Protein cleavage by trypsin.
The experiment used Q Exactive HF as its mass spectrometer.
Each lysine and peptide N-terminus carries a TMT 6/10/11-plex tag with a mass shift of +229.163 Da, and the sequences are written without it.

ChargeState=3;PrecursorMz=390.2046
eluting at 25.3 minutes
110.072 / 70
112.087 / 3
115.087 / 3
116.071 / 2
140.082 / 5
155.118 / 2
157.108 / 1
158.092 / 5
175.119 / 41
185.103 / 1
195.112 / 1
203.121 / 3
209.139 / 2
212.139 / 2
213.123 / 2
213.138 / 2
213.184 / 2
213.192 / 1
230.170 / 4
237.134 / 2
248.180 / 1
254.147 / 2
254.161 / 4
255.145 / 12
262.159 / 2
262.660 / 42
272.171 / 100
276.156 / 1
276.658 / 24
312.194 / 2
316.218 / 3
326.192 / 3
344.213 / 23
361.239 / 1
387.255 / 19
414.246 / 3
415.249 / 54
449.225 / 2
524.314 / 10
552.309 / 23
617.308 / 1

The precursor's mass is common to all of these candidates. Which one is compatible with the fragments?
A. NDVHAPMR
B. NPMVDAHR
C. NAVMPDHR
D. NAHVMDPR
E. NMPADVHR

D - NAHVMDPR.

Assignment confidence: secure
Annotation: 272.171 y2, 110.072 immonium H, 415.249 b2, 175.119 y1, 276.658 b3^2+, 344.213 b1, 552.309 b3, 387.255 a2, 255.145 y2-17, 524.314 a3, 158.092 y1-17, 230.170 whole tag, 254.161 y2-18, 326.192 b4^2+, 316.218 a1, 112.087 immonium R-17, 237.134 internal HV, 449.225 b6^2+, 209.139 internal HV-28, 157.108 y1-18, 617.308 y5